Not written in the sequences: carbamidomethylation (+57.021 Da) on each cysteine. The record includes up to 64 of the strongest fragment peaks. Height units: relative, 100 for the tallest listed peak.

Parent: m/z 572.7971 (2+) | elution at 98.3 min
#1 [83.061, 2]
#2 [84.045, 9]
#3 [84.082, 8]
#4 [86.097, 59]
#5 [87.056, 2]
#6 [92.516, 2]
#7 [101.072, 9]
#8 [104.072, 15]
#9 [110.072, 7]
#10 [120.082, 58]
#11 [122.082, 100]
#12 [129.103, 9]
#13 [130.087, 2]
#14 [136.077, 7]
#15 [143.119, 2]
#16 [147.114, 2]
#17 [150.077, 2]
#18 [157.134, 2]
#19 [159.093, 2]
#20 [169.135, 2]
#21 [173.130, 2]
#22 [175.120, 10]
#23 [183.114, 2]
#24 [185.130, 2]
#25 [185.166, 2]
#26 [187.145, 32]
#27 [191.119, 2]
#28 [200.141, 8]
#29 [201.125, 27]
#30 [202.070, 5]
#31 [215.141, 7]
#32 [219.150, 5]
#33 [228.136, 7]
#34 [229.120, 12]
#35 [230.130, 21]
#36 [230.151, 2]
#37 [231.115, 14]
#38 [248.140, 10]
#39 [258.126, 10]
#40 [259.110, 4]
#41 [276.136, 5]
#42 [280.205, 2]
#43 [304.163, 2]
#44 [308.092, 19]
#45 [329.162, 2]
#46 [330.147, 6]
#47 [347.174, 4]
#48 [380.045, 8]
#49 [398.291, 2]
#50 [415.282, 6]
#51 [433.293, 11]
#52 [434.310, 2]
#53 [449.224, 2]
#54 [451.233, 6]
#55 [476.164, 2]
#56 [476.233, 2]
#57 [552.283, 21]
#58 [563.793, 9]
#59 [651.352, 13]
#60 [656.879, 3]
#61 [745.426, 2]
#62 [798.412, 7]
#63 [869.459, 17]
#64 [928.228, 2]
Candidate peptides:
* QFAFVTFER (0.99)
Mass error: +7.3 ppm
Matched intensity: 32%
Cleavages seen: 7 of 8
Observed mass: 1143.580 Da
Order not shown by the fragments: Q1-F2
Explained peaks: 175.120 -> y1; 304.163 -> y2; 451.233 -> y3; 552.283 -> y4; 651.352 -> y5; 798.412 -> y6; 869.459 -> y7; 276.136 -> b2; 347.174 -> b3; 258.126 -> b2-H2O; 259.110 -> b2-NH3; 329.162 -> b3-H2O; 330.147 -> b3-NH3; 476.233 -> b4-H2O; 101.072 -> a1; 248.140 -> a2; 563.793 -> prec-H2O 2+; 84.045 -> E-H2O immonium; 120.082 -> F immonium

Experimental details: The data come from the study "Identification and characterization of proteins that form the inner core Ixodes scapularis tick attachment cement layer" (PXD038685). The study's record names Ixodes scapularis and Oryctolagus cuniculus. Recorded for this sample: extract: urea protein extract, trypsin digest. Proteolysis: trypsin. MS instrument: Q Exactive HF.